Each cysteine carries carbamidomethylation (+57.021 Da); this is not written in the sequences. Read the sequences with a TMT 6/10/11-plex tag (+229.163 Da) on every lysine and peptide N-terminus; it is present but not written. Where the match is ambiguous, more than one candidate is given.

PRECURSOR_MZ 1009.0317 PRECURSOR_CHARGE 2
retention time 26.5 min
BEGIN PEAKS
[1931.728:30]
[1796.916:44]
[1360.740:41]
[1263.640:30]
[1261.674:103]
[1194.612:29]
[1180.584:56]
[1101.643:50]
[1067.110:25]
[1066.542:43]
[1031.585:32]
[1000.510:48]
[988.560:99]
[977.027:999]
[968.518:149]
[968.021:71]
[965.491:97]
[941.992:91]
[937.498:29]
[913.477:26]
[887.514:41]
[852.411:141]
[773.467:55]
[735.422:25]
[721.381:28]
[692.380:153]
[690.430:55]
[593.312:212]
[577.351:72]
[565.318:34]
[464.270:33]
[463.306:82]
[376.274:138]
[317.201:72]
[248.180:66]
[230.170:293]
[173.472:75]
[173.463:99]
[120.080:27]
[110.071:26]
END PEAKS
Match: SFEVCITNM[Oxidation]LNSK
ID confidence: 99%
Lower-ranked matches: none in contention
Molecular formula: C81[13C]8H147N19[15N]2O27S2
Error: +3.1 ppm
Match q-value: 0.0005
Protein match: SH3b domain-containing protein (CTHT_0004310, G0RZV2)
Position in protein: 167-179
Assignments: 120.080 = immonium F, 230.170 = cleaved tag, 317.201 = b1, 376.274 = y1, 463.306 = y2, 464.270 = b2, 565.318 = a3, 577.351 = y3, 593.312 = b3, 690.430 = y4, 692.380 = b4, 773.467 = y5-CH4SO, 852.411 = b5, 887.514 = y6-CH4SO, 937.498 = a6, 965.491 = b6, 977.027 = prec-CH4SO(2+), 988.560 = y7-CH4SO, 1000.510 = prec-NH3(2+), 1066.542 = b7, 1101.643 = y8-CH4SO, 1180.584 = b8, 1261.674 = y9-CH4SO, 1360.740 = y10-CH4SO

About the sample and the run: Organism of origin: Thermochaetoides thermophila. Recorded for this sample: strain: CGMCC 3.17990; material: mycelium; medium: CCM medium; time: 3 days growth; temperature: 30, 50 and 55 °C mixed in one TMT set; fraction: 2. Digested with trypsin. The fragmentation method was HCD, and the measurements were made on Q Exactive Plus.